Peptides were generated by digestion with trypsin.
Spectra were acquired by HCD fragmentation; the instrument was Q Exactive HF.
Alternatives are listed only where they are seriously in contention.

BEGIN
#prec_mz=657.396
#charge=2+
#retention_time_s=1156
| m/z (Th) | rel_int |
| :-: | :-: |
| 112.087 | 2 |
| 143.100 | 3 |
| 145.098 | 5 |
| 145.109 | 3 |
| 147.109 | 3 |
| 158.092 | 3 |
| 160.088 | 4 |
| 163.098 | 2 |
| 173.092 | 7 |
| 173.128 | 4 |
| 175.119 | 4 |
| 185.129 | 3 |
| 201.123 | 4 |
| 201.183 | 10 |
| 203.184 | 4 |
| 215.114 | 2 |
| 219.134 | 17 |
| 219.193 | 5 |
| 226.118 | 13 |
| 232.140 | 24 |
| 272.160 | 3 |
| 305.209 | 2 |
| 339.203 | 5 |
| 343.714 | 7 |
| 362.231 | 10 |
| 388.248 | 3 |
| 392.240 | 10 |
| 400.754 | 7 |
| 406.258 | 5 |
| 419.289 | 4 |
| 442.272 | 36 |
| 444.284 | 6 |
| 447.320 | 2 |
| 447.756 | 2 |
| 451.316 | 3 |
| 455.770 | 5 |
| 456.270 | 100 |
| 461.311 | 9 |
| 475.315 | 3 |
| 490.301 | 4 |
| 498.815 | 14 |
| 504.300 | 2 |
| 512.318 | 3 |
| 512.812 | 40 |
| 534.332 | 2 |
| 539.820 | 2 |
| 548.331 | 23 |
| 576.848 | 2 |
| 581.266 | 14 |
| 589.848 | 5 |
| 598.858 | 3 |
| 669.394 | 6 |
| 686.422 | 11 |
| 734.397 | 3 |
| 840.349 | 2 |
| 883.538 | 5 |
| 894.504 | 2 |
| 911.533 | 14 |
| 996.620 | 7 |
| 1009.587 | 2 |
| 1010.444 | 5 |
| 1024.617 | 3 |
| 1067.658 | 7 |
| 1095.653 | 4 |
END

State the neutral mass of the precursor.
Taking the proton mass 1.00728 off the m/z and then multiplying by 2 gives 1312.777 Da.

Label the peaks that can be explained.
y2+ at 219.134, b1+ at 461.311, b3+ at 686.422, b4++ at 392.240, b5+ at 911.533, b5++ at 456.270, b6+ at 1024.617, b6++ at 512.812, b7+ at 1095.653, b7++ at 548.331, b8++ at 598.858, y2-H2O+ at 201.123, y3-H2O+ at 272.160, b3-NH3+ at 669.394, b5-NH3+ at 894.504, b5-NH3++ at 447.756, b6-NH3++ at 504.300, b7-NH3++ at 539.820, b8-H2O++ at 589.848, a5+ at 883.538, a6+ at 996.620, a7+ at 1067.658, int AT-CO at 145.098, int AT at 173.092, int LA at 185.129, int PQ at 226.118, int PQL at 339.203, Imm-R-NH3 at 112.087, tag ion at 305.209

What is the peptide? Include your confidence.
[iTRAQ8plex]-RPQPQLATV
Reliability: near certain

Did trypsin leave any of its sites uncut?
No.

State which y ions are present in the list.
y2.